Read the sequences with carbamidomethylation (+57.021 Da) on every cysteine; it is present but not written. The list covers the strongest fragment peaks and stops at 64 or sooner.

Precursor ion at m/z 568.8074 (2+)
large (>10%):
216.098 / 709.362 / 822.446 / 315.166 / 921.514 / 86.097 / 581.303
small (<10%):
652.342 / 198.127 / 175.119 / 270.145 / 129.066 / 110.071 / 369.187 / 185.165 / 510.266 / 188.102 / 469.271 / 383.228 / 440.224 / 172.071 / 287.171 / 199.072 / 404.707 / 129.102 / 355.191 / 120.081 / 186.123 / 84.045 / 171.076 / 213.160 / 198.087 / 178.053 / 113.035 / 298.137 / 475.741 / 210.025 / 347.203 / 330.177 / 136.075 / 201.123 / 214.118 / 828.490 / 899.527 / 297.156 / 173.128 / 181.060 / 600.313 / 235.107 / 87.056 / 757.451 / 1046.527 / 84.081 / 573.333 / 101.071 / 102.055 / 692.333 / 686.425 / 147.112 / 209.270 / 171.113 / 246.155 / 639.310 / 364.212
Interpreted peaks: 175.119 -> y1, 246.155 -> y2, 347.203 -> y3, 510.266 -> y4, 581.303 -> y5, 652.342 -> y6, 709.362 -> y7, 822.446 -> y8, 921.514 -> y9, 216.098 -> b2, 315.166 -> b3, 330.177 -> y3-NH3, 692.333 -> y7-NH3, 198.087 -> b2-H2O, 199.072 -> b2-NH3, 297.156 -> b3-H2O, 298.137 -> b3-NH3, 188.102 -> a2, 287.171 -> a3, 101.071 -> int GA-CO, 129.066 -> int GA, 171.113 -> int LG, 185.165 -> int VL-CO, 186.123 -> int NV-CO, 213.160 -> int VL, 214.118 -> int NV, 235.107 -> int AY, 86.097 -> imm(L/I), 87.056 -> imm(N), 136.075 -> imm(Y)
Rank 1: TNVLGAAYTAR
ID confidence: 99%
Modified residues: none | Formula: C49H81N15O16 | Precursor mass error: +1.5 ppm | Matched intensity: 78% | Backbone bonds with an ion: 9 of 10 | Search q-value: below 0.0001 | Source protein: Short-chain dehydrogenase/reductase (RAM_24880, A0A9R0UA41) | Protein positions: 112-122 | Precursor neutral mass: 1135.600 Da | Residues the ladder does not order: T1-N2
Likely also present: RVQESHAAAAILGVER/3 at m/z 569.65, with 573.333 -> y5, 600.313 -> b5, 757.451 -> y7, 828.490 -> y8, 899.527 -> y9

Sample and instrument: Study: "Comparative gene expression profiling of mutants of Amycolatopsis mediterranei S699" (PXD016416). The material is from Amycolatopsis mediterranei S699. The sample: material: cells. For digestion, trypsin was used. The spectra were recorded on Q Exactive.